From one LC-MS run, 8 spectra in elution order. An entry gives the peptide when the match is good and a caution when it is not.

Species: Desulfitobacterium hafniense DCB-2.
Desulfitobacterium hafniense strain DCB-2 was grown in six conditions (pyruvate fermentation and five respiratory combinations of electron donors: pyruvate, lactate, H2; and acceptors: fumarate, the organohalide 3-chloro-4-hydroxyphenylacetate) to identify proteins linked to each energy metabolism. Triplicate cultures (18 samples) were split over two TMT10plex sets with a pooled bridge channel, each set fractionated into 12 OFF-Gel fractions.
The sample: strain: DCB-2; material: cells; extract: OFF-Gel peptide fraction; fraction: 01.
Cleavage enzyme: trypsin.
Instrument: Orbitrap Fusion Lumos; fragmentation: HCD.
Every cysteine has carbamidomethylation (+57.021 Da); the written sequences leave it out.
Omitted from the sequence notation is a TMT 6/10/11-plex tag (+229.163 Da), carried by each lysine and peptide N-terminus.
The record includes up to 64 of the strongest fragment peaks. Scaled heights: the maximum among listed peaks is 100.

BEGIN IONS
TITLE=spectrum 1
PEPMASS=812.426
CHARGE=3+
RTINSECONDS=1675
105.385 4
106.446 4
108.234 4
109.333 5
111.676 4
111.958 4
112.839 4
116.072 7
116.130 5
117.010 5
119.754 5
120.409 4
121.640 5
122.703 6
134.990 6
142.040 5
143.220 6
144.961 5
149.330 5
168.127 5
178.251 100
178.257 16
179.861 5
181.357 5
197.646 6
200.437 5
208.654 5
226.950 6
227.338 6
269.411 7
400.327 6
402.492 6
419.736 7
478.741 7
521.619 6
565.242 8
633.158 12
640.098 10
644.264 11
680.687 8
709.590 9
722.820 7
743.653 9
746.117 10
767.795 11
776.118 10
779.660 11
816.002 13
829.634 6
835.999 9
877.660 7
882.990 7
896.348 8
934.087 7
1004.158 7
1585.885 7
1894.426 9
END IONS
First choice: unassigned

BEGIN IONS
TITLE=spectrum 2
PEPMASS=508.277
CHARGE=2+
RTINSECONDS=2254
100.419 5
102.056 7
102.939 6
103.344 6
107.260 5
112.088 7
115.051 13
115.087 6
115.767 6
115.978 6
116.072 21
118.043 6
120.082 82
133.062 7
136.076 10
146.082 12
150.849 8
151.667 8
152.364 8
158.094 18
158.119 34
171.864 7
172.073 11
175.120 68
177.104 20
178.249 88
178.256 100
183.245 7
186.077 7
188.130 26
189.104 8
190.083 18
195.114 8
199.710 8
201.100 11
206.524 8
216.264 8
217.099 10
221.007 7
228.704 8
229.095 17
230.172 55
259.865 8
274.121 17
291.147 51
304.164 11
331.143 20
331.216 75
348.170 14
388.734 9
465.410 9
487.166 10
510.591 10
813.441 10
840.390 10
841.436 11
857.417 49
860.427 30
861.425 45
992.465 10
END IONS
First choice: no peptide assigned

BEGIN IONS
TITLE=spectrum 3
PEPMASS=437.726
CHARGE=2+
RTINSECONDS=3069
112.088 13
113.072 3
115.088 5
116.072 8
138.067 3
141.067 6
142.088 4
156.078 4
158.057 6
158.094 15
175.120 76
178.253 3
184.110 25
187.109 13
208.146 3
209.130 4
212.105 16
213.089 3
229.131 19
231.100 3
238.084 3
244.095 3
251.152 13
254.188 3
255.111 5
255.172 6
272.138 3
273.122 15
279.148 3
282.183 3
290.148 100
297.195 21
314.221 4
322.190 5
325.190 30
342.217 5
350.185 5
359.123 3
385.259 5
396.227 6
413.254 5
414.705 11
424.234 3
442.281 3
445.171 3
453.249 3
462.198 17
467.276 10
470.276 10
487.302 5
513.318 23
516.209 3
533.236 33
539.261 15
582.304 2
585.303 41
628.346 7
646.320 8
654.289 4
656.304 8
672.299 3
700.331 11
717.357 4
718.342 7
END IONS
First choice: no peptide assigned

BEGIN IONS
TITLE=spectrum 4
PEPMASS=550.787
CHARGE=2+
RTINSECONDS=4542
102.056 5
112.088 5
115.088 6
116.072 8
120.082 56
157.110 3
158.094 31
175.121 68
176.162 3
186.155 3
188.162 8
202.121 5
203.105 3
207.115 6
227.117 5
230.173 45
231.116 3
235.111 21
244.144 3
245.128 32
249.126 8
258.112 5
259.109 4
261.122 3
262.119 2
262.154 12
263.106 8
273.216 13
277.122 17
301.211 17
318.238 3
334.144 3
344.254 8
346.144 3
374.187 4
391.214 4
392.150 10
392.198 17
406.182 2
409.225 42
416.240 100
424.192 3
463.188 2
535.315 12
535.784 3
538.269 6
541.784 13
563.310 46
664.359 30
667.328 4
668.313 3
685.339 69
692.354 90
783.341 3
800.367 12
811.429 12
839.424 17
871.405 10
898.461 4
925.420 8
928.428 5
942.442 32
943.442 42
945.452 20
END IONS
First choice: ADFEFSR
Confidence: high
Order not fixed by the main ion series: none
Fragment ions:
175.121 y1 +R
262.154 y2 +S
409.225 y3 +F
538.269 y4 +E
685.339 y5 +F
800.367 y6 +D
301.211 b1 +A
416.240 b2 +D
563.310 b3 +F
692.354 b4 +E
839.424 b5 +F
157.110 y1-H2O
158.094 y1-NH3
244.144 y2-H2O
245.128 y2-NH3
391.214 y3-H2O
392.198 y3-NH3
261.122 y4-NH3 2+
667.328 y5-H2O
668.313 y5-NH3
783.341 y6-NH3
273.216 a1
535.315 a3
664.359 a4
811.429 a5
541.784 p-H2O 2+
207.115 FS-CO internal
235.111 FS internal
249.126 FE-CO internal
259.109 FE-H2O internal
263.106 DF internal
277.122 FE internal
392.150 DFE internal
406.182 FEF-H2O internal
424.192 FEF internal
102.056 immonium E
112.088 immonium R-NH3
120.082 immonium F
230.173 cleaved tag

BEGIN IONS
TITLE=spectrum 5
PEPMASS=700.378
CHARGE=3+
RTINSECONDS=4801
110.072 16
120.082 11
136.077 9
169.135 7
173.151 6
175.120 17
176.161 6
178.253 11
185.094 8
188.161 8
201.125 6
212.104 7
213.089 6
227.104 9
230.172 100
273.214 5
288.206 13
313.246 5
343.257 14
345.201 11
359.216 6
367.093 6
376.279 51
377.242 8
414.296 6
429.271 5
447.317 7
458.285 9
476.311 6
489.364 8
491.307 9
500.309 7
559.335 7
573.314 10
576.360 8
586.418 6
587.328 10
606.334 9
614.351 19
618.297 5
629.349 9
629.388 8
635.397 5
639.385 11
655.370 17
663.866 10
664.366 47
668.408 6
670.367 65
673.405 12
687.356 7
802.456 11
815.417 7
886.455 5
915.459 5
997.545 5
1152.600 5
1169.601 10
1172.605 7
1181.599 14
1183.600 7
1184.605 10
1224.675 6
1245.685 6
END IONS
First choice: IDDNQAQAQNVAISLNR
Confidence: fairly high
Order not fixed by the main ion series: Q7-V11, A12-N16
Fragment ions:
175.120 y1 +R
673.405 y6
343.257 b1 +I
458.285 b2 +D
573.314 b3 +D
687.356 b4 +N
815.417 b5 +Q
886.455 b6 +A
997.545 y9-NH3
230.172 cleaved tag

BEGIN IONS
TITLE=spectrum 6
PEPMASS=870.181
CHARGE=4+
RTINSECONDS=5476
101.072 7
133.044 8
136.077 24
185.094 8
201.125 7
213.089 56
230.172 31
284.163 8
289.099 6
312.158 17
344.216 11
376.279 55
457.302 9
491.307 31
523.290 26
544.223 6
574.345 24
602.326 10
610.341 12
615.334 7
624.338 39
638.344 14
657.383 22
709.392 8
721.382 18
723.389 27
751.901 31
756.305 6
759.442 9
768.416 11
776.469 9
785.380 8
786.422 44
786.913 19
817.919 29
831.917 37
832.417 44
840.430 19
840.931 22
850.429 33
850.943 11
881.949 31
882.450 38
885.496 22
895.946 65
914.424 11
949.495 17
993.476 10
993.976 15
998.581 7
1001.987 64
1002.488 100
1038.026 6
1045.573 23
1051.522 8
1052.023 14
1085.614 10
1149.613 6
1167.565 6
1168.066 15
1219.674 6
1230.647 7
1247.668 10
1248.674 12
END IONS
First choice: NIYRPGDTTPTGCQPDVYSLVEM[+15.9949]M[+15.9949]DK
Confidence: high
Order not fixed by the main ion series: Y3-R4, P5-D7, P10-T11, P15-D16, Y18-V21
Fragment ions:
376.279 y1 +K
491.307 y2 +D
638.344 y3 +M[+15.9949]
785.380 y4 +M[+15.9949]
914.424 y5 +E
344.216 b1 +N
457.302 b2 +I
776.469 b4 +YR
1045.573 b7 +PGD
523.290 b7 2+
1247.668 b9 +TT
624.338 b9 2+
723.389 b11 2+ +PT
751.901 b12 2+ +G
831.917 b13 2+ +C
895.946 b14 2+ +Q
1001.987 b16 2+ +PD
1051.522 b17 2+ +V
574.345 y3-CH4SO
721.382 y4-CH4SO
850.429 y5-CH4SO
949.495 y6-CH4SO
1149.613 y8-CH4SO
759.442 b4-NH3
1230.647 b9-NH3
615.334 b9-H2O 2+
993.476 b16-NH3 2+
1167.565 b19-H2O 2+
1168.066 b19-NH3 2+
1219.674 a9
185.094 PD-CO internal
201.125 SL internal
213.089 PD internal
289.099 CQ internal
312.158 PDV internal
544.223 PTGCQ internal
101.072 immonium Q
133.044 immonium C(cam)
136.077 immonium Y
230.172 cleaved tag
832.417 b13 2+ iso1
993.976 b16-NH3 2+ iso1
1002.488 b16 2+ iso1
1052.023 b17 2+ iso1
1248.674 b9 iso1

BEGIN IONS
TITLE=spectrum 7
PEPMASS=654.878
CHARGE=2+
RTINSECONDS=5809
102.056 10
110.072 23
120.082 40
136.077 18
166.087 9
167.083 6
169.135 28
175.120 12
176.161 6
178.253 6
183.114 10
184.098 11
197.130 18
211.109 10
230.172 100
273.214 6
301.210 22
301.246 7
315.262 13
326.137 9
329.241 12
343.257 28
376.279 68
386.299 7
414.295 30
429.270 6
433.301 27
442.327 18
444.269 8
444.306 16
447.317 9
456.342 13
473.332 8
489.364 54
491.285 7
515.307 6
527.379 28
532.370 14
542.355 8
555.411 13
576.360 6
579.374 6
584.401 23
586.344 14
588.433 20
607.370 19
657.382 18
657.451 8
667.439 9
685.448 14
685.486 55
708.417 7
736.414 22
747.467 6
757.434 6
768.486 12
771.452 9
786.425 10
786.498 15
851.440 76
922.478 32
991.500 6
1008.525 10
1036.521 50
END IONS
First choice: AVWAEM[+15.9949]K
Confidence: low
Fragment ions:
376.279 y1 +K
1008.525 y6
301.210 b1 +A
586.344 b3 +VW
657.382 b4 +A
786.425 b5 +E
991.500 y6-NH3
273.214 a1

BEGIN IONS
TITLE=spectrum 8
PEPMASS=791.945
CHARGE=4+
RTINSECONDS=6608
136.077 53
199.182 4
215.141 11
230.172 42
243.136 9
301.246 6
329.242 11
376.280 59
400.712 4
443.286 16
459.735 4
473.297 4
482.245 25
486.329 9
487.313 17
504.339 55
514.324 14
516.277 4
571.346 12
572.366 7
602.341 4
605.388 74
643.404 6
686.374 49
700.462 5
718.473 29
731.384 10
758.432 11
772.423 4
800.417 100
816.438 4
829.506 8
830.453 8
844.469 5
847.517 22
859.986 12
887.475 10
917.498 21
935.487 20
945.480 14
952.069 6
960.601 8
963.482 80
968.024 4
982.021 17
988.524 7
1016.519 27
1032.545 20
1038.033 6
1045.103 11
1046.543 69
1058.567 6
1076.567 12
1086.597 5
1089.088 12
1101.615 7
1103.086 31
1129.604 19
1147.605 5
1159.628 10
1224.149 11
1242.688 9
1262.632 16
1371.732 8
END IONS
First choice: VNAGDNYIADVKDEELLELTQK
Confidence: high
Order not fixed by the main ion series: V11-K12
Fragment ions:
376.280 y1 +K
504.339 y2 +Q
605.388 y3 +T
718.473 y4 +L
847.517 y5 +E
960.601 y6 +L
952.069 y12 2+
1045.103 y14 2+ +AD
329.242 b1 +V
443.286 b2 +N
514.324 b3 +A
571.346 b4 +G
686.374 b5 +D
800.417 b6 +N
963.482 b7 +Y
1076.567 b8 +I
1147.605 b9 +A
1262.632 b10 +D
859.986 b12 2+ +VK
917.498 b13 2+ +D
982.021 b14 2+ +E
1046.543 b15 2+ +E
1103.086 b16 2+ +L
1159.628 b17 2+ +L
1224.149 b18 2+ +E
487.313 y2-NH3
700.462 y4-H2O
829.506 y5-H2O
945.480 b7-H2O
1129.604 b9-H2O
1038.033 b15-NH3 2+
301.246 a1
486.329 a3
772.423 a6
935.487 a7
215.141 LT internal
243.136 EL internal
473.297 KD internal
572.366 DVK internal
602.341 KDE internal
643.404 ADVK internal
731.384 KDEE internal
136.077 immonium Y
230.172 cleaved tag